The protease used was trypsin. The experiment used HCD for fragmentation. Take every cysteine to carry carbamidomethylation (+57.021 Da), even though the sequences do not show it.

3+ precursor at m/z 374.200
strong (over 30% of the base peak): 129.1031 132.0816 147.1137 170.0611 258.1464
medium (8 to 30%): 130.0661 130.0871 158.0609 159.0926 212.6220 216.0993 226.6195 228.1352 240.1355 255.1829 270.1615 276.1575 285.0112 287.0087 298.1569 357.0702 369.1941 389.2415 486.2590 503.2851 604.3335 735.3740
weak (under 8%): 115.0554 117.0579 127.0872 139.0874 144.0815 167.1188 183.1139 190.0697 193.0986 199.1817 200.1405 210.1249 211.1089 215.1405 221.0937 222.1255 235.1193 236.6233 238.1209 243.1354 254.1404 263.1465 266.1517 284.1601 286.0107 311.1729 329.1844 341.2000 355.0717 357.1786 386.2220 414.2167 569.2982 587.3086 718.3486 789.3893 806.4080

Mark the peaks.
147.1137: y(1) +K, 276.1575: y(2) +E, 389.2415: y(3) +L, 503.2851: y(4) +N, 604.3335: y(5) +T, 735.3740: y(6) +M, 806.4080: y(7) +A, 386.2220: b(3) +WKA, 129.1031: y(1)-H2O, 130.0871: y(1)-NH3, 258.1464: y(2)-H2O, 486.2590: y(4)-NH3, 587.3086: y(5)-NH3, 718.3486: y(6)-NH3, 789.3893: y(7)-NH3, 298.1569: b(2)-NH3, 369.1941: b(3)-NH3, 414.2167: b(7)-H2O++, 311.1729: int(TNL-H2O), 329.1844: int(TNL), 357.1786: int(NLE), 159.0926: immonium W

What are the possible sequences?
{"WKAMTNLEK": "confident, 99%"}

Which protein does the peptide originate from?
Transcription factor SOX-5 (SOX5, P35711), residues 594 to 602.

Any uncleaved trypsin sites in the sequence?
The number of missed sites is 1: after K2.

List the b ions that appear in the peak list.
b3.

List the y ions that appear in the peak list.
y1, y2, y3, y4, y5, y6 and y7.